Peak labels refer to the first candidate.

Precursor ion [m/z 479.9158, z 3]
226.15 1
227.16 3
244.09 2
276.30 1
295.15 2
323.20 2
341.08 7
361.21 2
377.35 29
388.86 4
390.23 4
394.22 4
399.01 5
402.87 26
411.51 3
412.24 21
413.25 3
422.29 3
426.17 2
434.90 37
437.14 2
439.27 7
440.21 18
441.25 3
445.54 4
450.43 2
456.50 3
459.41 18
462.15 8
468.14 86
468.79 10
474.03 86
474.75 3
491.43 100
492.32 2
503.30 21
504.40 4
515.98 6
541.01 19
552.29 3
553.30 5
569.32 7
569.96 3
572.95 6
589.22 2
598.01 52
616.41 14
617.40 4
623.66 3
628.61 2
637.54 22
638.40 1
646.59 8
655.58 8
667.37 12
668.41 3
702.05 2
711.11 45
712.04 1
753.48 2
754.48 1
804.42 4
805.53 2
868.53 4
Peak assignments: 390.23 -> y3 +NEK, 503.30 -> y4 +L, 616.41 -> y5 +I, 753.48 -> y6 +H, 377.35 -> y6++, 868.53 -> y7 +D, 434.90 -> y7++, 491.43 -> y8++ +I, 541.01 -> y9++ +V, 569.32 -> y10++ +G, 598.01 -> y11++ +G, 655.58 -> y12++ +D, 244.09 -> b2 +QD, 468.14 -> b9++, 227.16 -> b2-NH3, 341.08 -> b4-NH3, 439.27 -> b5-H2O, 440.21 -> b5-NH3, 552.29 -> b6-H2O, 667.37 -> b7-H2O, 402.87 -> b8-H2O++, 459.41 -> b9-H2O++, 637.54 -> b12-H2O++, 474.03 -> parent-H2O+++, 441.25 -> b5-NH3 iso1, 504.40 -> y4 iso1, 617.40 -> y5 iso1, 668.41 -> b7-H2O iso1
Leading candidate: QDGGVIDHILNEK
Conf.: firm
Formula: C61H100N18O22; Precursor error: -0.3 ppm; Share of listed intensity explained: 77%; Cleavages seen: 10 of 12; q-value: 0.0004; Measured neutral mass: 1436.726 Da

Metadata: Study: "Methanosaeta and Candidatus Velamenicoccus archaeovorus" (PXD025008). The sample: run type: fraction series; organism: Methanosaeta and Candidatus Velamenicoccus archaeovorus (enrichment culture); material: cells; medium: methanogenic medium with limonene as carbon source; fraction: gel slice 10. Digestion enzyme: trypsin. Spectra were recorded on LTQ Orbitrap Velos using CID fragmentation. Fragment masses are of low resolution, good to about 0.5 m/z.